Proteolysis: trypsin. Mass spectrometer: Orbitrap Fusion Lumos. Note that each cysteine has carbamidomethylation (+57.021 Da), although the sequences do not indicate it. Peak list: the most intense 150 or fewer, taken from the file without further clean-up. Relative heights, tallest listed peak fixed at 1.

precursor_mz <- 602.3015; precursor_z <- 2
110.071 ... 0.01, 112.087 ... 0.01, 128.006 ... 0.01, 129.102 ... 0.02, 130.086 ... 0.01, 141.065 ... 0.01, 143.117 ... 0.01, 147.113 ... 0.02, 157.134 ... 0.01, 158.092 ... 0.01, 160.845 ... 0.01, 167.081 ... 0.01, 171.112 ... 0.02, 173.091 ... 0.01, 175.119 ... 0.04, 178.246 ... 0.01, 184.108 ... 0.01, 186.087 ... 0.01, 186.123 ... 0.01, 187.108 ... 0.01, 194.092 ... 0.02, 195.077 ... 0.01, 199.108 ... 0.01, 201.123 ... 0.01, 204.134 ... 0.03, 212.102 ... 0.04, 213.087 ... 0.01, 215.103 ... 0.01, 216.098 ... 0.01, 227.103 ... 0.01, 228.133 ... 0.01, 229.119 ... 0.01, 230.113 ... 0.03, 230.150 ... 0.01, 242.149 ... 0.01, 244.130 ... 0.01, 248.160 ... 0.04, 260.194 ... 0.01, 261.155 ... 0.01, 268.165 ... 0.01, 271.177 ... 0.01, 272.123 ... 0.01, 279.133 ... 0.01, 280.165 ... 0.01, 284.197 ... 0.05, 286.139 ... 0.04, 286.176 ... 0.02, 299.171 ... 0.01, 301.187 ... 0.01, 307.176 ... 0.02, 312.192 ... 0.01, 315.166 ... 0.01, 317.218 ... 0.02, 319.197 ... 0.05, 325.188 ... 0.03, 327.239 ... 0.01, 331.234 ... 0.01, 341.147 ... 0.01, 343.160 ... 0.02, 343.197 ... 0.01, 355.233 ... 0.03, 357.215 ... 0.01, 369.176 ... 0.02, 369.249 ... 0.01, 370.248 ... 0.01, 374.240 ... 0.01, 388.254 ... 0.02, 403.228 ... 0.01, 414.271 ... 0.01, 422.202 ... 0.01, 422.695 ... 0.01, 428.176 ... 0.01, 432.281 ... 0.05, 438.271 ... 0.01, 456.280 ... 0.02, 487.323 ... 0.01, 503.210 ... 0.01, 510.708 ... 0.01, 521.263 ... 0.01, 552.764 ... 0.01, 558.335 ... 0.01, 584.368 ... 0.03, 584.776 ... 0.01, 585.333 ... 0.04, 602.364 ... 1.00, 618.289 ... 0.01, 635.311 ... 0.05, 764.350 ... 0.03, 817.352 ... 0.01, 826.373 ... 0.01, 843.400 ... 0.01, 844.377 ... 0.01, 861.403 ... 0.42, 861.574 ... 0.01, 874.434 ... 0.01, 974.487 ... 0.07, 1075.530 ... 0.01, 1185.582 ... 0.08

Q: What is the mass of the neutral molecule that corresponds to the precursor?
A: 1202.588 Da, i.e. (m/z − 1.00728) × 2.

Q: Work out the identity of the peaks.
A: y1 +R = 175.119 | y5 = 521.263 | y6 +N = 635.311 | y7 +E = 764.350 | y8 +P = 861.403 | y9 +L = 974.487 | y10 +T = 1075.530 | b2 +QT = 230.113 | b3 +L = 343.197 | y1-NH3 = 158.092 | y6-NH3 = 618.289 | y8-H2O = 843.400 | y8-NH3 = 844.377 | y8-H2O²⁺ = 422.202 | y8-NH3²⁺ = 422.695 | b2-H2O = 212.102 | b2-NH3 = 213.087 | b3-H2O = 325.188 | AT internal = 173.091 | PE-CO internal = 199.108 | PE internal = 227.103 | TLP internal = 312.192 | PEN internal = 341.147 | PENS internal = 428.176 | immonium R-NH3 = 112.087

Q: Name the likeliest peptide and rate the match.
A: QTLPENSSATR, firm